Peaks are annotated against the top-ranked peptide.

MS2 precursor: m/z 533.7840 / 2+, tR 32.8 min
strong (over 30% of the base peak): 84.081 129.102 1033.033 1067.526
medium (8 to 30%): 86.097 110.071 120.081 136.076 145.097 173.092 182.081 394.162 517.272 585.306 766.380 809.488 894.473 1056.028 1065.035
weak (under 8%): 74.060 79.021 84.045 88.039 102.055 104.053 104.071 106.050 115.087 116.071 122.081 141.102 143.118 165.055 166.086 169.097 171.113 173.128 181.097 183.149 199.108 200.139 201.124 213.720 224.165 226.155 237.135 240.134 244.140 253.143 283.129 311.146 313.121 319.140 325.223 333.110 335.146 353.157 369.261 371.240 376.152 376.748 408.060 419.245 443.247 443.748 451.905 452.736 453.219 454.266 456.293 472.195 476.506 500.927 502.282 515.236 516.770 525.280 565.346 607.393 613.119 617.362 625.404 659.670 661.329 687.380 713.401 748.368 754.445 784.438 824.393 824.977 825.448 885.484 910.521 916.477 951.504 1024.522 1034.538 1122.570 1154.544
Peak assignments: 84.081 = Imm-K-NH3, 766.380 = y6, 182.081 = y1, 136.076 = Imm-Y, 145.097 = a2, 894.473 = y7, 173.092 = b2, 84.045 = Imm-E-H2O, 74.060 = a1, 104.053 = Imm-M, 313.121 = y2, 754.445 = b7, 885.484 = b8, 102.055 = Imm-E, 607.393 = b6-H2O, 625.404 = b6, 748.368 = y6-H2O, 443.247 = b8++
Ranked matches:
  TAKPKVEMY, firm
Modified residues: none; Chemical formula: C48H79N11O14S; Error: +0.5 ppm; Share of listed intensity explained: 28%; Bonds covered: 5 of 8; From protein: Eukaryotic translation initiation factor 5B (EIF5B, O60841); Position in protein: 126-134; Order not fixed by the main ion series: T1-A2, P4-V6

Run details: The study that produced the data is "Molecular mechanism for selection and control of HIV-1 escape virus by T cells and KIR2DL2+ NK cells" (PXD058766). The study's record names Homo sapiens and Human immunodeficiency virus 1. Conditions of this sample: strain: CD4.221-C*12:02; material: B lymphoblastoid cells; treatment: HIV-1 NL4-3 PolV472A infection; genotype: virus Pol V472A mutant; time: 3 days post infection; extract: HLA class I peptides (W6/32 immunoprecipitation); fraction: odd fraction pool. The peptides were measured without protease digestion. The instrument in this experiment was Q Exactive HF.